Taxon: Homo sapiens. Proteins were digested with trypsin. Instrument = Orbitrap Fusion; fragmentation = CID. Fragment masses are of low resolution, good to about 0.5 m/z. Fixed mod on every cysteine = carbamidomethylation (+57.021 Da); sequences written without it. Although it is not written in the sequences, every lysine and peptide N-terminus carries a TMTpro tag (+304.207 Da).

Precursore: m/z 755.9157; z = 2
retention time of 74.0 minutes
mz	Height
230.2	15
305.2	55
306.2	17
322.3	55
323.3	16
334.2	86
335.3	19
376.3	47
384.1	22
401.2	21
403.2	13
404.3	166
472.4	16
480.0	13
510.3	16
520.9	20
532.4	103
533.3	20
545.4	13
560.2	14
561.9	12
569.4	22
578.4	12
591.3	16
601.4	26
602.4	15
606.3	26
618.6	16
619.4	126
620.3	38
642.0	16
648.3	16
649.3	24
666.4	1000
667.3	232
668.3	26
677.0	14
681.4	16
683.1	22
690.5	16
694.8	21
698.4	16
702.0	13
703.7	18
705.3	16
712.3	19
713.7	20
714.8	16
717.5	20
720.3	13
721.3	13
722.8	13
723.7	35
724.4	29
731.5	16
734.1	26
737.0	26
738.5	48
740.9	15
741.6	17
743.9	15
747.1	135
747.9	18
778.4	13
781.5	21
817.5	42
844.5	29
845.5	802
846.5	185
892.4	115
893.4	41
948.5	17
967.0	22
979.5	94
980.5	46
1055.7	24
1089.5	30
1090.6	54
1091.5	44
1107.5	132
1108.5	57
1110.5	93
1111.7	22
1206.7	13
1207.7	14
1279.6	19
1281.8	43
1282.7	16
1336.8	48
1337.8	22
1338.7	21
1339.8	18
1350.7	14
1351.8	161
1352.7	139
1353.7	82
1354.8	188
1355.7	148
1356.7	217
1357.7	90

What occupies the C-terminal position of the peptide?
Arginine [R].

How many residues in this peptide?
It contains 11 residues.

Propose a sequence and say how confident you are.
* VQSPEPPAPER (confidence 99%)

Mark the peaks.
376.3 (a1), 384.1 (y3-NH3), 401.2 (y3), 404.3 (b1), 532.4 (b2), 533.3 (b2 M+1), 569.4 (y5), 601.4 (b3-H2O), 619.4 (b3), 620.3 (b3 M+1), 649.3 (y6-NH3), 666.4 (y6), 667.3 (y6 M+1), 747.1 (precursor-H2O(2+)), 817.5 (a5), 845.5 (b5), 846.5 (b5 M+1), 892.4 (y8), 893.4 (y8 M+1), 979.5 (y9), 980.5 (y9 M+1), 1089.5 (y10-H2O), 1090.6 (y10-NH3), 1091.5 (y10-NH3 M+1), 1107.5 (y10), 1108.5 (y10 M+1), 1110.5 (b8), 1111.7 (b8 M+1), 1336.8 (b10), 1337.8 (b10 M+1)

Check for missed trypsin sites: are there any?
There are none.

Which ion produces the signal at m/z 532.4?
The ion b2 gives the peak at m/z 532.4; it corresponds to the first 2 residues (VQ), charge 1+.

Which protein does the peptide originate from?
Protein scribble homolog (SCRIB, Q14160), residues 1473 to 1483.